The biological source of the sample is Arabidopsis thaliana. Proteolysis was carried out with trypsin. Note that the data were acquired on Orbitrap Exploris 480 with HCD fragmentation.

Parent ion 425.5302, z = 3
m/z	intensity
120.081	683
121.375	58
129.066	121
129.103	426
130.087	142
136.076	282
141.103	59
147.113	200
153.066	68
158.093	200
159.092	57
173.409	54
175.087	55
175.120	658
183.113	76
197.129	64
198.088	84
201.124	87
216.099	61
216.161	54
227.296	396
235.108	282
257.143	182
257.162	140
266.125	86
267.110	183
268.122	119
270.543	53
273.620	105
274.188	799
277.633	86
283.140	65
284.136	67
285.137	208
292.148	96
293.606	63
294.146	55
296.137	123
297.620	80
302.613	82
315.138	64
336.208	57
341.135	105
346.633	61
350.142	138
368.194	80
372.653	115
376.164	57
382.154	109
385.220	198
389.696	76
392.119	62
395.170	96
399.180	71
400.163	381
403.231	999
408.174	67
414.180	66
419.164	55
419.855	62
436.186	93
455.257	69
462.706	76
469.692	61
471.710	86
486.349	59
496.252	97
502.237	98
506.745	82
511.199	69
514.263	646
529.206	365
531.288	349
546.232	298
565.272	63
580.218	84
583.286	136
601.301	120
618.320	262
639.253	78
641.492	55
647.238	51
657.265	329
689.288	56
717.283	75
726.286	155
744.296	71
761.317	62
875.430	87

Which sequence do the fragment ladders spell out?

The 3+ precursor at m/z 425.5302 corresponds to a neutral mass of 1273.569 Da.

Here is the y series, read from the C-terminus and starting from water plus a proton (19.018):
y1 175.120: +156.102 = R
y2 274.188: +99.068 = V
y3 403.231: +129.043 = E
y4 531.288: +128.057 = Q
y5 618.320: +87.032 = S
y7 875.430: +257.110 = a gap (could be A + W, or E + Q, in either order)
Difference between MH+ and the last y ion: 399.15 = residues not identified by this step

With a proton (1.007) as the starting point, the b ladder from the N-terminus reads:
b? 400.163: +399.156 = residues not identified by this step
b? 529.206: +129.043 = E
b? 657.265: +128.059 = Q
b? 744.296: +87.031 = S

Result: (399.156 Da)EQSQEVR, incomplete where a mass is shown.

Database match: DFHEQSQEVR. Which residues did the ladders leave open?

399.156 Da is DFH, whose residues add up to 399.154.
Its calculated mass is 1273.569 Da, and the precursor gives 1273.569.

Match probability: 0.99
Fragment ions:
175.120 y1
274.188 y2
403.231 y3
531.288 y4
618.320 y5
875.430 y7
506.745 y8++
400.163 b3
529.206 b4
657.265 b5
744.296 b6
372.653 b6++
158.093 y1-NH3
257.162 y2-NH3
385.220 y3-H2O
514.263 y4-NH3
257.143 y4-H2O++
601.301 y5-NH3
382.154 b3-H2O
511.199 b4-H2O
639.253 b5-H2O
726.286 b6-H2O
235.108 a2
419.855 parent-NH3+++
198.088 int. QS-H2O
216.099 int. QS
267.110 int. HE
285.137 int. FH
395.170 int. HEQ
414.180 int. FHE
120.081 immonium F